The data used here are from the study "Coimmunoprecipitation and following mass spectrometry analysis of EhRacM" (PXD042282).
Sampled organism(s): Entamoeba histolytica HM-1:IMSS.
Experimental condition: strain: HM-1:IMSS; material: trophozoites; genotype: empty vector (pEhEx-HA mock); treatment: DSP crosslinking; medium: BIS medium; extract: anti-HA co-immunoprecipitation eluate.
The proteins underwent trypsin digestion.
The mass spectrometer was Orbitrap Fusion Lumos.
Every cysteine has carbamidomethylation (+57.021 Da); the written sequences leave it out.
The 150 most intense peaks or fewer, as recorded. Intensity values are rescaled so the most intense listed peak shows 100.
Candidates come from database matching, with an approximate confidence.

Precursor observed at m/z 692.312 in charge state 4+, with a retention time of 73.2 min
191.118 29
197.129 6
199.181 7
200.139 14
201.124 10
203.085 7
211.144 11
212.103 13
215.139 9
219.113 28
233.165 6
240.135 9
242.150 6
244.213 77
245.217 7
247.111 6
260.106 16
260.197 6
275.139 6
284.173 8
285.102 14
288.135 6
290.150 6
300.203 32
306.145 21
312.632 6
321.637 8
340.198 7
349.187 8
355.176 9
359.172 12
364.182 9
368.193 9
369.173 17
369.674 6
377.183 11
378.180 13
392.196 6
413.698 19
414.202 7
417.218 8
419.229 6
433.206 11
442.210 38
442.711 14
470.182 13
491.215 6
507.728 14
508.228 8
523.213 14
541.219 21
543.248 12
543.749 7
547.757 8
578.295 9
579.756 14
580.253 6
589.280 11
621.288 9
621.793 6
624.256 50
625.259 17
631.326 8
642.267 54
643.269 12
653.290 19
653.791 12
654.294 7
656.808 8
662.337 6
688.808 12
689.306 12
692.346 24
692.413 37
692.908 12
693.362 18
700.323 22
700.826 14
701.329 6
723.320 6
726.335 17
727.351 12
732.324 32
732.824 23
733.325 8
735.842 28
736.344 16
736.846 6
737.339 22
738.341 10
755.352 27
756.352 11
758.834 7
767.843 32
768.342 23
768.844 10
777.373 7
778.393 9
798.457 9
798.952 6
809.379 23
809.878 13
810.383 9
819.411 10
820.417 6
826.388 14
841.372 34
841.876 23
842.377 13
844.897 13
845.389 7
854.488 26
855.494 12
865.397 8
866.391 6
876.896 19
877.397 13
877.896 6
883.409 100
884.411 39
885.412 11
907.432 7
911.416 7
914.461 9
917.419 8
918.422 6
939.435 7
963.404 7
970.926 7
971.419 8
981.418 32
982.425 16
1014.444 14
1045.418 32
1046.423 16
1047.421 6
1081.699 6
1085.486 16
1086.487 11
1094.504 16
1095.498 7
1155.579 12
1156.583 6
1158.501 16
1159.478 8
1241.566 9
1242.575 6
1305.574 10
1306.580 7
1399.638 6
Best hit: M(ox)HNAATIAGMAFASAFLGM(diox)DHSMAHK (toss-up); alternatively M(ox)HNAATIAGMAFASAFLGMDHSM(diox)AHK (toss-up)
Peak assignments, taking the likeliest candidate:
* 191.118 = int AF-28
* 197.129 = int TI-18
* 203.085 = int MA
* 215.139 = int TI
* 219.113 = int AF
* 242.150 = int IAG
* 260.106 = int AGM
* 284.173 = y(2)
* 285.102 = b(2)
* 288.135 = int FAS-18
* 290.150 = int AFA
* 306.145 = int FAS
* 312.632 = b(6)-18(2+)
* 321.637 = b(6)(2+)
* 369.173 = b(7)-18(2+)
* 369.674 = b(7)-18(2+)+i
* 377.183 = int AFAS
* 378.180 = b(7)(2+)
* 413.698 = b(8)(2+)
* 414.202 = b(8)(2+)+i
* 419.229 = int SAFL
* 433.206 = b(9)-18(2+)
* 442.210 = b(9)(2+)
* 442.711 = b(9)(2+)+i
* 470.182 = b(4)
* 507.728 = b(10)(2+)
* 508.228 = b(10)(2+)+i
* 523.213 = y(9)(2+)
* 541.219 = b(5)
* 543.248 = b(11)(2+)
* 543.749 = b(11)(2+)+i
* 579.756 = y(10)(2+)
* 580.253 = y(10)(2+)+i
* 621.288 = y(24)(4+)
* 624.256 = b(6)-18
* 625.259 = b(6)-18+i
* 642.267 = b(6)
* 643.269 = b(6)+i
* 653.290 = y(11)(2+)
* 653.791 = y(11)(2+)+i
* 654.294 = y(11)(2+)+2i
* 688.808 = y(12)(2+)
* 689.306 = y(12)(2+)+i
* 723.320 = y(13)-18(2+)
* 727.351 = a(7)
* 732.324 = y(13)(2+)
* 732.824 = y(13)(2+)+i
* 733.325 = y(13)(2+)+2i
* 737.339 = b(7)-18
* 738.341 = b(7)-18+i
* 755.352 = b(7)
* 756.352 = b(7)+i
* 758.834 = y(14)-18(2+)
* 767.843 = y(14)(2+)
* 768.342 = y(14)(2+)+i
* 768.844 = y(14)(2+)+2i
* 819.411 = b(9)-64
* 820.417 = b(9)-64+i
* 826.388 = b(8)
* 841.372 = y(15)(2+)
* 841.876 = y(15)(2+)+i
* 842.377 = y(15)(2+)+2i
* 865.397 = b(9)-18
* 876.896 = y(16)(2+)
* 877.397 = y(16)(2+)+i
* 877.896 = y(16)(2+)+2i
* 883.409 = b(9)
* 884.411 = b(9)+i
* 885.412 = b(9)+2i
* 970.926 = y(18)(2+)
* 971.419 = y(18)(2+)+i
* 1014.444 = b(10)
* 1045.418 = y(9)
* 1046.423 = y(9)+i
* 1047.421 = y(9)+2i
* 1085.486 = b(11)
* 1086.487 = b(11)+i
* 1158.501 = y(10)
* 1241.566 = y(24)(2+)
* 1305.574 = y(11)
* 1306.580 = y(11)+i